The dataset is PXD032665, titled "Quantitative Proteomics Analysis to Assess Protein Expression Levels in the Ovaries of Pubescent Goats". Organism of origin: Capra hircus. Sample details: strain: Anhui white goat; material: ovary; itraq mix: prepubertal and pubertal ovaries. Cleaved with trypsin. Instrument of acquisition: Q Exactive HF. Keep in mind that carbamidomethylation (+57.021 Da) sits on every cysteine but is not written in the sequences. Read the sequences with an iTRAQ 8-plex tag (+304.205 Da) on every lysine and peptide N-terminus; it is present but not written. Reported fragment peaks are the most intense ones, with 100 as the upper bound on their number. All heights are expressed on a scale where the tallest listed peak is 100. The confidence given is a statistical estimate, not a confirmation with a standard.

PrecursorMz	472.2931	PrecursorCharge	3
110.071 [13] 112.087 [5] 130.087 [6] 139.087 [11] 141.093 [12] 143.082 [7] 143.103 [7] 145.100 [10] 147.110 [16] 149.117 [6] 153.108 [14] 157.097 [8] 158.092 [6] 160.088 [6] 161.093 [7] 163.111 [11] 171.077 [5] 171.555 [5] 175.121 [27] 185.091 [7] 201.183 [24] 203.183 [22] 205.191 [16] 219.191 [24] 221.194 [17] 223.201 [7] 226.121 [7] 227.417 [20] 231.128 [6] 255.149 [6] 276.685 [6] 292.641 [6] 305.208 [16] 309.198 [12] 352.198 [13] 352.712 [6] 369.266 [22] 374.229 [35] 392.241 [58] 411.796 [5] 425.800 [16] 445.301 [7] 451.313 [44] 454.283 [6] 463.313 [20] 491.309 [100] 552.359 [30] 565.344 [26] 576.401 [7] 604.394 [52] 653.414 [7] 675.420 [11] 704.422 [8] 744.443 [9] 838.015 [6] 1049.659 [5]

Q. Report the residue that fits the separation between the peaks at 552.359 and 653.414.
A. The interval measures 101.055 and matches threonine (T), residue mass 101.048.

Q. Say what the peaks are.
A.
276.685 y2(2+)
305.208 cleaved tag
392.241 b1
451.313 y1
463.313 a2
491.309 b2
552.359 y2
576.401 a3
604.394 b3
653.414 y3
675.420 b4
744.443 b5-H2O

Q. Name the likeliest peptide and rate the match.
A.
1) SVLASTTK (0.98)

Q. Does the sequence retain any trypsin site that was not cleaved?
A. Zero.